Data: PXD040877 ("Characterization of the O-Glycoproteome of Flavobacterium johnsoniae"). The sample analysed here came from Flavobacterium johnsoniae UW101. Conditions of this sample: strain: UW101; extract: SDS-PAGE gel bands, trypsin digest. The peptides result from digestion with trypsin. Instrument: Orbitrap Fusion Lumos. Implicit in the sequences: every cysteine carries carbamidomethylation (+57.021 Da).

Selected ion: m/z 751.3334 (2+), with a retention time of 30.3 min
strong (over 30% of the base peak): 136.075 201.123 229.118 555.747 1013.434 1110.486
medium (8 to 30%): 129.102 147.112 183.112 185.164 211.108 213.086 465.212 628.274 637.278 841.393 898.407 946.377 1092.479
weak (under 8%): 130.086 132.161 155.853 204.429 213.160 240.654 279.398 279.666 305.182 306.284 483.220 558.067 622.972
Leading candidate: EVYPN[Deamidated]GNVYCGTK - 99%
Mods: deamidation on N5; Formula: C65H96N16O23S; Monoisotopic mass: 1500.6555 Da; Backbone bonds with an ion: 9 of 12; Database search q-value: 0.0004; From protein: Short-chain dehydrogenase/reductase SDR (Fjoh_0713, A5FM21); Neutral mass: 1500.652 Da
Assignments:
147.112	y(1)
305.182	y(3)
465.212	y(4)
628.274	y(5)
841.393	y(7)
898.407	y(8)
1013.434	y(9)
1110.486	y(10)
555.747	y(10)++
637.278	y(11)++
229.118	b(2)
129.102	y(1)-H2O
130.086	y(1)-NH3
1092.479	y(10)-H2O
211.108	b(2)-H2O
201.123	a(2)
213.086	PN[Deamidated] internal
483.220	PN[Deamidated]GNV internal
136.075	immonium Y